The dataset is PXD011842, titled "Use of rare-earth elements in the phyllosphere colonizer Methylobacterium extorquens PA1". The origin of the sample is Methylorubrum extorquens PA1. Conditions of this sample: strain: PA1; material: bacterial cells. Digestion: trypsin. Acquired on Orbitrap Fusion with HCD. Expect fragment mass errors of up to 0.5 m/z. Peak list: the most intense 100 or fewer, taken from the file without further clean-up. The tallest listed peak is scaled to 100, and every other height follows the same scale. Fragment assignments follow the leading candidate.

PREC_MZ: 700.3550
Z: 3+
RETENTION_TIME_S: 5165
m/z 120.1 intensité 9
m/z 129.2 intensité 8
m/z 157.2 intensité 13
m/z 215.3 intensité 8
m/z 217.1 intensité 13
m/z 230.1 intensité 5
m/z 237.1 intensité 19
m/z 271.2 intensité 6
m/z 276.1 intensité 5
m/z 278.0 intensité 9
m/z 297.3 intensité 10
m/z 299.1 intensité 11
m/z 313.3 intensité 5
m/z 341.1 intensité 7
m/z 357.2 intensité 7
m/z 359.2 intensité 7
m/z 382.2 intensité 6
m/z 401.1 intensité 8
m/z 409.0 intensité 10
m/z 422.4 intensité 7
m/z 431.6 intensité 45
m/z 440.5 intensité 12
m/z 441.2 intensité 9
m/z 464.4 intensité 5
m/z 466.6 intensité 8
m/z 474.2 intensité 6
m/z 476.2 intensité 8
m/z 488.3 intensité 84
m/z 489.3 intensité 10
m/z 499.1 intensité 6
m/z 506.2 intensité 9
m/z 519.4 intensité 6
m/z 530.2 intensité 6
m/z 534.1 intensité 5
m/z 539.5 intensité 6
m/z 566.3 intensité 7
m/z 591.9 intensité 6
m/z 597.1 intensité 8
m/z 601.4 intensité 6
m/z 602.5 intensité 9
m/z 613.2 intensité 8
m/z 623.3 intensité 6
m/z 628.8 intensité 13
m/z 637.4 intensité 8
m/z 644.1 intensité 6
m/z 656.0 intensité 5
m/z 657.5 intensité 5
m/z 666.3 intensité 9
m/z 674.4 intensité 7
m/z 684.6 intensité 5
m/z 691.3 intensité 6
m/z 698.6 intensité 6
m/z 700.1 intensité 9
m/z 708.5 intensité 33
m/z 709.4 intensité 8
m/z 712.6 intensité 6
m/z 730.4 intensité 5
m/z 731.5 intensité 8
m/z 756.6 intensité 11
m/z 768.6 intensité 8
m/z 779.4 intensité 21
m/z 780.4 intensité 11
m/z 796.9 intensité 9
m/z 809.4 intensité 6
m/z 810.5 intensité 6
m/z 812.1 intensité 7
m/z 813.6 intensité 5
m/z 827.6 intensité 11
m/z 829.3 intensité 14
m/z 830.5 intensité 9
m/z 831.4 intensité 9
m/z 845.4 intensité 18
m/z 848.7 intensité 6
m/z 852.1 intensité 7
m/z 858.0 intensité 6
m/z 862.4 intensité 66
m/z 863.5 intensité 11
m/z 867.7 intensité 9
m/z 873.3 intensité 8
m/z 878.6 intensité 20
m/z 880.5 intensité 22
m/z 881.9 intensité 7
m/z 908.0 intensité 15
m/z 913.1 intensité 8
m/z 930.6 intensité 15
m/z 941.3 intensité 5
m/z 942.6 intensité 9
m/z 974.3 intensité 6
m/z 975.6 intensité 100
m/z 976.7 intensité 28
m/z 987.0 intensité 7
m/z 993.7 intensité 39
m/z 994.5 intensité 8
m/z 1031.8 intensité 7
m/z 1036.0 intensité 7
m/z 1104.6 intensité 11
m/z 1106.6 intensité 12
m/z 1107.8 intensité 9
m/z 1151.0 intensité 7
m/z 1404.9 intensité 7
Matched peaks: y4 = 488.3; y6 +NE = 731.5; y7 +F = 878.6; y8 +P = 975.6; y9 +M = 1106.6; b2 +HV = 237.1; b6 = 637.4; b7 +A = 708.5; b8 +A = 779.4; b9 +T = 880.5; b10 +L = 993.7; y1-H2O = 129.2; b9-H2O++ = 431.6; b12-H2O++ = 602.5; imm. F = 120.1; y4 M+1 = 489.3; b7 M+1 = 709.4; b8 M+1 = 780.4; y8 M+1 = 976.7; y9 M+1 = 1107.8
Candidate sequences:
  HVGDLDAATLMPFNELVEK	99%
Chemical formula: C93H147N23O30S | Theoretical neutral mass: 2098.0405 Da | Error: +1.3 ppm | Share of listed intensity explained: 42% | Neutral mass: 2098.043 Da